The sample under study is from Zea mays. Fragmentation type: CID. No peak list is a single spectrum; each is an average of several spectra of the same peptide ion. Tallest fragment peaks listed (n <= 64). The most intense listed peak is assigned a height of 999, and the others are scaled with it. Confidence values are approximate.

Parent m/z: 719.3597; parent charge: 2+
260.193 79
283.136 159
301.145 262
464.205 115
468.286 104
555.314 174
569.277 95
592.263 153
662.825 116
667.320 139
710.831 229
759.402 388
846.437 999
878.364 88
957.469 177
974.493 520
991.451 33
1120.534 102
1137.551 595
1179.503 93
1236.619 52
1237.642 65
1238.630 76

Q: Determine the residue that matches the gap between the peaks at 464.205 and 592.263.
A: Peak-to-peak difference 128.058; matches glutamine (Q), residue mass 128.059.

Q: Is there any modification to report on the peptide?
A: No.

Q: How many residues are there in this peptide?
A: 13 residues long.

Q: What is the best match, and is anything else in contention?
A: NSVYQSGFSHALK, 99%

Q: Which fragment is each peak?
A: 260.19: y2; 283.14: b3-18; 301.15: b3; 464.21: b4; 468.29: y4; 555.31: y5; 569.28: y10^2; 592.26: b5; 710.83: precursor-17^2; 759.40: y7; 846.44: y8; 957.47: y9-17; 974.49: y9; 1120.53: y10-17; 1137.55: y10; 1236.62: y11; 1237.64: y11 M+1; 1238.63: y11 M+2

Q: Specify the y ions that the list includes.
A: y2, y4, y5, y7, y8, y9, y10 and y11.